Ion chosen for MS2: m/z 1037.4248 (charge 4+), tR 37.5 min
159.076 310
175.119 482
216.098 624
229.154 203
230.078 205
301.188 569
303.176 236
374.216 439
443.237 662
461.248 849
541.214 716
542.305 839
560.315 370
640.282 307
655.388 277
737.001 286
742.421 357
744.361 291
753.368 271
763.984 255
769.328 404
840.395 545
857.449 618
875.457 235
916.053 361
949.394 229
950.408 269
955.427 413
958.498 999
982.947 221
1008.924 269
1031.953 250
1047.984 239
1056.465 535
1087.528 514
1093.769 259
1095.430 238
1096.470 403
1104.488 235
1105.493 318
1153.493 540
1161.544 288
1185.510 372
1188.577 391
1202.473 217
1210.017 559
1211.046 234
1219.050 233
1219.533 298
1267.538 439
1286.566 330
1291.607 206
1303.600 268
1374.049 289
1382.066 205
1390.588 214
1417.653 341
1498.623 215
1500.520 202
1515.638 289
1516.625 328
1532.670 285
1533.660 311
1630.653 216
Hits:
- TGGIGDSRPPS(ph)FHPHAGGGS(ph)QENLDNDTETDSLVS(ph)AQR (prob. 0.75)
- TGGIGDS(ph)RPPSFHPHAGGGS(ph)QENLDNDTETDSLVS(ph)AQR (prob. 0.05)
- another sequence or form (prob. 0.20)
The site of the modification is ambiguous.
Precursor neutral mass: 4145.670 Da
Fragment matches (top candidate): 159.076 -> b2, 175.119 -> y1, 216.098 -> b3, 230.078 -> DN internal, 303.176 -> y2, 374.216 -> y3, 443.237 -> y4-H3PO4, 541.214 -> y4, 542.305 -> y5-H3PO4, 640.282 -> y5, 655.388 -> y6-H3PO4, 742.421 -> y7-H3PO4, 744.361 -> b8, 753.368 -> y6, 763.984 -> b22^3, 840.395 -> y7, 857.449 -> y8-H3PO4, 916.053 -> b26^3, 955.427 -> y8, 958.498 -> y9-H3PO4, 1031.953 -> b21-H3PO4^2, 1056.465 -> y9, 1087.528 -> y10-H3PO4, 1096.470 -> b22-H3PO4^2, 1153.493 -> b23-H3PO4^2, 1185.510 -> y10, 1188.577 -> y11-H3PO4, 1202.473 -> b23^2, 1210.017 -> b24-H3PO4^2, 1267.538 -> b25-H3PO4^2, 1286.566 -> y11, 1291.607 -> b13-H3PO4, 1303.600 -> y12-H3PO4, 1382.066 -> b27-H3PO4^2, 1417.653 -> y13-H3PO4, 1498.623 -> y13-NH3, 1515.638 -> y13, 1532.670 -> y14-H3PO4, 1630.653 -> y14

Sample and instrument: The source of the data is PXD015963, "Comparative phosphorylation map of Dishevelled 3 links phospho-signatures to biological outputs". Organism: Homo sapiens. Recorded for this sample: strain: HEK293T; material: cells, anti-FLAG immunoprecipitate (DVL3 gel band); genotype: FLAG-DVL3 overexpression; treatment: NEK2 co-expression; extract: unenriched digest. Enzymatic digestion was performed using trypsin. Data were collected with HCD fragmentation on LTQ Orbitrap Elite.